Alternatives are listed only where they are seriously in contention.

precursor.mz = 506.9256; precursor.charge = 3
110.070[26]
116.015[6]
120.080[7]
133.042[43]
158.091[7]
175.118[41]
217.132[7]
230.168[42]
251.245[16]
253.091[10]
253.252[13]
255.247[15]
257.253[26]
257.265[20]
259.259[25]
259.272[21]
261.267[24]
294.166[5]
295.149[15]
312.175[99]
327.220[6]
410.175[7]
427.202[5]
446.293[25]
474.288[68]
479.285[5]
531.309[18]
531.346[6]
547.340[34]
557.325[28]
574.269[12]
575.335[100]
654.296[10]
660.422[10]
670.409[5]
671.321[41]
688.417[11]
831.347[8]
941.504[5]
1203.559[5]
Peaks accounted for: 110.07 is H immonium, 120.08 is F immonium, 133.04 is C(cam) immonium, 158.09 is y1-NH3, 175.12 is y1, 230.17 is whole tag, 253.09 is int(DH), 294.17 is y2-H2O, 295.15 is y2-NH3, 312.18 is y2, 327.22 is b1, 410.18 is y3-NH3, 427.20 is y3, 446.29 is a2, 474.29 is b2, 547.34 is a3, 557.33 is b3-H2O, 574.27 is y4, 575.34 is b3, 654.30 is y5-NH3, 660.42 is a4, 670.41 is b4-H2O, 671.32 is y5, 688.42 is b4, 831.35 is y6
Candidate: (+229.16)-PFTIC(+57.02)PFDHR
Confidence: 99%
PTMs: a TMT 6/10/11-plex tag on the N-terminus and carbamidomethylation on C5; Molecular formula: C67[13C]4H104N17[15N]O17S; Calculated mass: 1517.7652 Da; Backbone bonds with an ion: 9 of 9; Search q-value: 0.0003; Protein match: Methyltransferase type 11 domain-containing protein (MGAL_10B049670, A0A8B6H7Z8); Position in protein: 2-11; Organism: Mytilus galloprovincialis; Observed mass: 1517.755 Da

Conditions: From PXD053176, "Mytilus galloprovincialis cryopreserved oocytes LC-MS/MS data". Sample from Mytilus galloprovincialis. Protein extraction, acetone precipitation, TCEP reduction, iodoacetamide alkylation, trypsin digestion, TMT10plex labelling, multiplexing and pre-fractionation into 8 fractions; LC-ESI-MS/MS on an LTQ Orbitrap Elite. Conditions of this sample: material: oocytes; multiplexed conditions: seawater control, DMSO 1.5 M, ethylene glycol 1.5 M, each cryoprotectant with flash freezing or monitored slow freezing; fraction: 7. The protease here was trypsin. Source instrument: LTQ Orbitrap Elite.